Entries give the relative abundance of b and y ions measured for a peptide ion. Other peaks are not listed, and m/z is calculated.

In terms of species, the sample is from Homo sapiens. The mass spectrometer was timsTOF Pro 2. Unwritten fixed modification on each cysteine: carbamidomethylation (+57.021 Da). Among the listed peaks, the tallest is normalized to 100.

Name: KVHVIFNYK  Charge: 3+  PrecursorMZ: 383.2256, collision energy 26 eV
310.176 9 y2
365.230 51 b3
424.219 61 y3
464.298 100 b4
571.287 66 y4
684.372 19 y5

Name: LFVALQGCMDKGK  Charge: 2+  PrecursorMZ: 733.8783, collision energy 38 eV
261.160 100 b2
332.229 18 y3
360.228 20 b3
431.265 48 b4
447.256 39 y4
544.349 38 b5
578.297 9 y5
738.327 9 y6
795.349 43 y7
923.407 38 y8
1036.491 41 y9
1107.529 36 y10
1206.597 11 y11

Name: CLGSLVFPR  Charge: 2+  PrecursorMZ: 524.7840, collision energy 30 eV
331.143 14 b3
419.240 38 y3
518.309 100 y4
631.393 31 y5
718.425 31 y6
775.446 64 y7
888.530 46 y8

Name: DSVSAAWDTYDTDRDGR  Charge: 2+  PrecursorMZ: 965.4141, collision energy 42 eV
232.140 15 y2
347.167 71 y3
460.204 34 b5
503.268 54 y4
531.241 86 b6
717.320 63 b7
719.343 66 y6
832.347 100 b8
1098.481 34 y9
1211.485 42 b11
1213.508 35 y10
1399.587 17 y11
1583.661 63 b14

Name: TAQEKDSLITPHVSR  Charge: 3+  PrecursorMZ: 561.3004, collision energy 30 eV
361.219 100 y3
430.193 90 b4
498.278 92 y4
595.331 56 y5
626.854 45 y11²⁺
696.379 18 y6
809.463 34 y7
986.515 34 b9

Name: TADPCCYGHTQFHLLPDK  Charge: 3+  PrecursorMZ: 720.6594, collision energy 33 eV
288.119 99 b3
359.193 100 y3
472.277 37 y4
585.361 59 y5
646.841 64 y11²⁺
722.420 71 y6
788.309 51 b13²⁺
808.388 33 y13²⁺
888.403 81 y14²⁺
936.930 69 y15²⁺
994.443 56 y16²⁺
1007.433 41 b17²⁺
1062.377 16 b9
1098.594 16 y9
1235.653 14 y10
1292.675 14 y11

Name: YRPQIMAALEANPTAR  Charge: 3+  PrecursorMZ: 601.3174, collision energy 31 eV
347.204 52 y3
430.726 100 b7²⁺
436.235 40 y8²⁺
444.257 95 y4
466.245 27 b8²⁺
507.272 76 y10²⁺
522.787 50 b9²⁺
545.283 80 b4
558.299 35 y5
587.308 22 b10²⁺
629.335 72 y12²⁺
629.337 20 y6
658.367 9 b5
758.379 10 y7
789.408 9 b6
860.445 46 b7
871.463 34 y8
931.482 47 b8
942.500 53 y9
1013.537 9 y10

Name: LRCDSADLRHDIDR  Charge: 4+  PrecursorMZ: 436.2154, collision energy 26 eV
270.192 59 b2
290.146 24 y2
403.230 46 y3
430.223 57 b3
462.754 100 y7²⁺
518.257 10 y4
520.268 33 y8²⁺
544.269 11 b9²⁺
545.250 77 b4
555.786 10 y9²⁺
599.302 21 y10²⁺
632.282 11 b5
655.316 39 y5
818.346 14 b7

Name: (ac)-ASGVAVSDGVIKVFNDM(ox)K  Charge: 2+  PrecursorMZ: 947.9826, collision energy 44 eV
294.148 21 y2
357.177 29 b4
428.214 100 b5
527.282 23 b6
670.286 23 y5
729.341 46 b8
897.450 21 y7
1010.534 42 y8
1368.683 54 y12
1467.751 21 y13

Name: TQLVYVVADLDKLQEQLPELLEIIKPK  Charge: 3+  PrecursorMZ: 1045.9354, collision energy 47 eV
343.198 61 b3
590.371 39 y10²⁺
704.398 46 b6
727.471 77 y6
803.466 20 b7
858.464 39 b15²⁺
1131.651 43 y19²⁺
1167.170 21 y20²⁺
1179.735 20 y10
1266.238 39 y22²⁺
1347.770 100 y23²⁺

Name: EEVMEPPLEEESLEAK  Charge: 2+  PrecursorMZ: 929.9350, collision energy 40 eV
259.092 61 b2
358.161 35 b3
489.201 46 b4
547.309 29 y5
618.244 100 b5
805.394 10 y7
934.436 36 y8
1047.520 49 y9
1144.573 49 y10
1241.626 61 y11
1370.669 24 y12
1501.709 48 y13
1512.677 22 b13